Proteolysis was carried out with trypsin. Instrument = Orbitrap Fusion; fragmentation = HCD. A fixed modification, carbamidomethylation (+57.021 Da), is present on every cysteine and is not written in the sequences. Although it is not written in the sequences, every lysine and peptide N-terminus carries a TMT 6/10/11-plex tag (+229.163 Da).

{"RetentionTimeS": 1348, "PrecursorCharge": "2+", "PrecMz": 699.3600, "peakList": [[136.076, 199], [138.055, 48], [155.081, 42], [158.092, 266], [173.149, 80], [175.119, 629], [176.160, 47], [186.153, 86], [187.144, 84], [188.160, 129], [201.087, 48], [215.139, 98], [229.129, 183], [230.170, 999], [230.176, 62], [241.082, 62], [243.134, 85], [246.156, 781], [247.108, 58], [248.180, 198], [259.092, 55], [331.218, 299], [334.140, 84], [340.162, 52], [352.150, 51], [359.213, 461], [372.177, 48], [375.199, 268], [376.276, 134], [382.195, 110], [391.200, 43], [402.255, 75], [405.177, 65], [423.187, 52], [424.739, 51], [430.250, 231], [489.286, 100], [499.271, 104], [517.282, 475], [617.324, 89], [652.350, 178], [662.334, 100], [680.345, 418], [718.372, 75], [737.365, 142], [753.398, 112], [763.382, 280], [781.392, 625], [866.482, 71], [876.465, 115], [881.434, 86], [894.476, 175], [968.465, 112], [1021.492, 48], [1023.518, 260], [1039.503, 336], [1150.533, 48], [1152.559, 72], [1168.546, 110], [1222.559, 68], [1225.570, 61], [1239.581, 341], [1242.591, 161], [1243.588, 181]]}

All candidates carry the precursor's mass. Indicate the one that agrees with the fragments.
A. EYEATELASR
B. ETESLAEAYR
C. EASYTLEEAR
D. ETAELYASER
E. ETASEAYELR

Choose C, EASYTLEEAR. Matched b and y ions per candidate: 3 for A, 3 for B, 16 for C, 4 for D and 3 for E.

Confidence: firm, 99%
Explained peaks: tag ion at 230.170, y2 at 246.156, y1 at 175.119, b5 at 781.392, b3 at 517.282, b1 at 359.213, b4 at 680.345, y9 at 1039.503, a1 at 331.218, b5-H2O at 763.382, y3 at 375.199, y1-NH3 at 158.092, b7 at 1023.518, b2 at 430.250, Y immonium at 136.076, y2-NH3 at 229.129, a4 at 652.350, b6 at 894.476, b6-H2O at 876.465, a5 at 753.398, y8 at 968.465, b3-H2O at 499.271, b4-H2O at 662.334, a3 at 489.286, TL internal at 215.139, y5 at 617.324, y7 at 881.434, LE internal at 243.134, TL-CO internal at 187.144, SYT-H2O internal at 334.140, a2 at 402.255, y6 at 718.372, b8 at 1152.559, a6 at 866.482, EE-H2O internal at 241.082, EE internal at 259.092, ASYT internal at 423.187, SYT internal at 352.150, EA internal at 201.087, y9-H2O at 1021.492, LEE internal at 372.177